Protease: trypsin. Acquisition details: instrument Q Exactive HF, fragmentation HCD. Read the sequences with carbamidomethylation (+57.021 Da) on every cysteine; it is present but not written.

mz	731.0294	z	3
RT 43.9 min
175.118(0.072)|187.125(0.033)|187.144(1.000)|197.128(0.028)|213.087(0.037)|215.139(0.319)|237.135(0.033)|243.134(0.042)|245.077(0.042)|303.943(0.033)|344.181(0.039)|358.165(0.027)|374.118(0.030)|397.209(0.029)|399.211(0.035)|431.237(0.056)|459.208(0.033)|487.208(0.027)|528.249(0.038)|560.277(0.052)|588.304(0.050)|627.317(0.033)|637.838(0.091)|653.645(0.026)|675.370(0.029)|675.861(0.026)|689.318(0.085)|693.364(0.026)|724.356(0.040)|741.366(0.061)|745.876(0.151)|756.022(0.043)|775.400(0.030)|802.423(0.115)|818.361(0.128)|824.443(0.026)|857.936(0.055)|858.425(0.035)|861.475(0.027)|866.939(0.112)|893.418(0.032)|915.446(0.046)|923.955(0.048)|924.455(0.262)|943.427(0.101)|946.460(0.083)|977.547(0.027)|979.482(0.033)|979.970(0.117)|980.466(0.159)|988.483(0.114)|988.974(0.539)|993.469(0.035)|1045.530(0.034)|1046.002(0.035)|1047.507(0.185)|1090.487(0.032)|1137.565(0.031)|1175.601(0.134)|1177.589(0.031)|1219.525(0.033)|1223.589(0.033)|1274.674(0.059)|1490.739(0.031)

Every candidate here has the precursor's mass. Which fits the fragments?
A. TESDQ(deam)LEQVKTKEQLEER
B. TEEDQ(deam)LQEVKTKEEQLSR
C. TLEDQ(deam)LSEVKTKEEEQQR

Result: C, TLEDQ(deam)LSEVKTKEEEQQR. b and y ions matched to peaks: 2 for A, 2 for B and 20 for C.

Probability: 99%
Annotated peaks: 175.118 is y1; 431.237 is y3; 560.277 is y4; 689.318 is y5; 818.361 is y6; 946.460 is y7; 1047.507 is y8; 1175.601 is y9; 588.304 is y9^2+; 1274.674 is y10; 637.838 is y10^2+; 1490.739 is y12; 745.876 is y12^2+; 802.423 is y13^2+; 866.939 is y14^2+; 924.455 is y15^2+; 988.974 is y16^2+; 215.139 is b2; 344.181 is b3; 459.208 is b4; 857.936 is y14-H2O^2+; 858.425 is y14-NH3^2+; 915.446 is y15-H2O^2+; 979.970 is y16-H2O^2+; 980.466 is y16-NH3^2+; 197.128 is b2-H2O; 187.144 is a2; 243.134 is int(LE); 245.077 is int(ED); 374.118 is int(EDQ(deam))